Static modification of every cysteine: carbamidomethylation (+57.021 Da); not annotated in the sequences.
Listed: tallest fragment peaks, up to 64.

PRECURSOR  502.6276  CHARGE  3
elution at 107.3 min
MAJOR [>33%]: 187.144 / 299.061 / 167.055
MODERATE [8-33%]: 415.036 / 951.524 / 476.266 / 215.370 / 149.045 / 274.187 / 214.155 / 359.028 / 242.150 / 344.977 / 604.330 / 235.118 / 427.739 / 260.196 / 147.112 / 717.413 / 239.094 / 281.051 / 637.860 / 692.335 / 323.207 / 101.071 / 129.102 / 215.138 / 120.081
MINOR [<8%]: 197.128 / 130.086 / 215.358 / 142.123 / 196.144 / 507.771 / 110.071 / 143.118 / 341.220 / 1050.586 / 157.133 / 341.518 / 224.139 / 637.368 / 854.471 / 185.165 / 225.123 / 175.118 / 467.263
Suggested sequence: TIQIVPHITNEIK
How sure: 99%
Next best: n/a
Formula: C68H116N18O20
Calculated mass: 1504.8613 Da
Error: -0.2 ppm
Explained intensity: 52%
Cleavages seen: 8 of 12
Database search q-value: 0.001
Residues whose order the peaks leave open: T1-I2, Q3-I4, T9-E11
Annotated peaks: 101.071 imm. Q | 110.071 imm. H | 129.102 y1-H2O | 130.086 y1-NH3 | 147.112 y1 | 187.144 a2 | 197.128 b2-H2O | 214.155 int. IQ-CO | 215.138 b2 | 235.118 int. PH | 242.150 int. IQ | 260.196 y2 | 341.220 int. QIV | 427.739 y7²⁺ | 467.263 y8-H2O²⁺ | 476.266 y8²⁺ | 604.330 y5 | 637.368 y11-H2O²⁺ | 637.860 y11-NH3²⁺ | 692.335 int. PHITNE | 717.413 y6 | 854.471 y7 | 951.524 y8 | 1050.586 y9

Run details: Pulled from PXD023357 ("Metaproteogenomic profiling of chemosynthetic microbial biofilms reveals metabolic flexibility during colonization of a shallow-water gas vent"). Sample details: organism: microbial mat metagenome (Epsilon- and Gammaproteobacteria); material: filamentous microbial biofilm; setting: shallow-water marine gas vent, about 3 m depth; extract: total protein, Laemmli buffer and urea, in-gel trypsin digest; method: label-free nanoLC-MS/MS, C18, Q Exactive HF, data-dependent acquisition. The peptides come from proteins digested with trypsin.